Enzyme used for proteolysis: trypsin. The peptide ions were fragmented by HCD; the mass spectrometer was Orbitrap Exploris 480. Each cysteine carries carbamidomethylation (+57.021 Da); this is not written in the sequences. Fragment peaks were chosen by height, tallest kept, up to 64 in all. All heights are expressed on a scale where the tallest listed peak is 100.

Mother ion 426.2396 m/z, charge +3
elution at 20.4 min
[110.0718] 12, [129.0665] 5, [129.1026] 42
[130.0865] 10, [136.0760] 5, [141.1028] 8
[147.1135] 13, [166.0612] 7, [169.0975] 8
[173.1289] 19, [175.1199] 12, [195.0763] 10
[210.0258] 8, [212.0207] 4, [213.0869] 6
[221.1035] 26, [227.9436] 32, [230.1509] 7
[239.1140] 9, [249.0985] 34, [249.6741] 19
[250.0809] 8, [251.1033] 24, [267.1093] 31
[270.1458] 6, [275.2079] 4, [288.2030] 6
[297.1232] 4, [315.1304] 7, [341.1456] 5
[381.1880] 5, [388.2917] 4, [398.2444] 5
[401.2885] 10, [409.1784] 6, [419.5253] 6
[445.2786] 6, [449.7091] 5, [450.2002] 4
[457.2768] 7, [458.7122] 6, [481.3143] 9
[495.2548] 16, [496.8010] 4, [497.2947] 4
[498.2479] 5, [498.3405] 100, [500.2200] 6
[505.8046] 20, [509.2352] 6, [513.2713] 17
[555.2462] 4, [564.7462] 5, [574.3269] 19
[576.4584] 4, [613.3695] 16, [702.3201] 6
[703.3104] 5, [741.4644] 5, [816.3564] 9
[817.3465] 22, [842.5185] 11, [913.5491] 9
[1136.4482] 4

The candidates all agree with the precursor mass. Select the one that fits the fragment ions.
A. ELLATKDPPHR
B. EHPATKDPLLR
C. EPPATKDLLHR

EHPATKDPLLR, choice B. How many b and y ions match? 2 for A, 13 for B and 2 for C.

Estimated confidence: 99%
Fragment assignments: 110.0718 -> imm(H), 141.1028 -> int PA-CO, 169.0975 -> int PA, 175.1199 -> y1, 213.0869 -> int DP, 230.1509 -> int TK, 239.1140 -> a2, 249.0985 -> b2-H2O, 249.6741 -> y4++, 267.1093 -> b2, 270.1458 -> int PAT, 288.2030 -> y2, 381.1880 -> b7-H2O++, 401.2885 -> y3, 457.2768 -> y8++, 481.3143 -> y4-NH3, 495.2548 -> b9++, 496.8010 -> y9-H2O++, 497.2947 -> y9-NH3++, 498.3405 -> y4, 505.8046 -> y9++, 513.2713 -> int PATKD, 613.3695 -> y5, 741.4644 -> y6, 842.5185 -> y7, 913.5491 -> y8